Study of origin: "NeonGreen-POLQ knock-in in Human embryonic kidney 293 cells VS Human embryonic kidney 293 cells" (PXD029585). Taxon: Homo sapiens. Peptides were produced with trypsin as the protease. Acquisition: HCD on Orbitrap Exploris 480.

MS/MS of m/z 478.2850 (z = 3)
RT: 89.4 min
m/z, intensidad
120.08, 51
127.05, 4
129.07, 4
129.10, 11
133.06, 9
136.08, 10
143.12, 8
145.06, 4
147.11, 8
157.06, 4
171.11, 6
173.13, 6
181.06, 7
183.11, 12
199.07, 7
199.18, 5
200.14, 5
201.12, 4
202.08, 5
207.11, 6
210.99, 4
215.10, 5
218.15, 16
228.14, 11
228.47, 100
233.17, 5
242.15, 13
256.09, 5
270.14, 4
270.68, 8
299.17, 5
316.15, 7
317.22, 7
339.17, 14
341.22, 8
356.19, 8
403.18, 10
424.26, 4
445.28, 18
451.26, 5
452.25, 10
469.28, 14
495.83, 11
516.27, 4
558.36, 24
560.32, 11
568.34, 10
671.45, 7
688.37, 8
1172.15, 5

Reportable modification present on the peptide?
No reportable modification.

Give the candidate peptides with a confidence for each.
1) LSSLDVFIIGAVAK (confidence 99%)

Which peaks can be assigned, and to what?
immonium F 120.08
y6 558.36
y5 445.28
y2 218.15
IGA internal 242.15
b2-18 183.11
GAV internal 228.14
y1-18 129.10
SSLD internal 403.18
y1 147.11
IGAV internal 341.22
SLD internal 316.15
y7 671.45
y3 317.22
a2 173.13
GAVA internal 299.17
y2-18 200.14
b2 201.12
b3-18 270.14
b5 516.27

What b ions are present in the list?
b2 and b5.

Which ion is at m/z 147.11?
That peak, m/z 147.11, is y1: the last residue (K), charge 1+.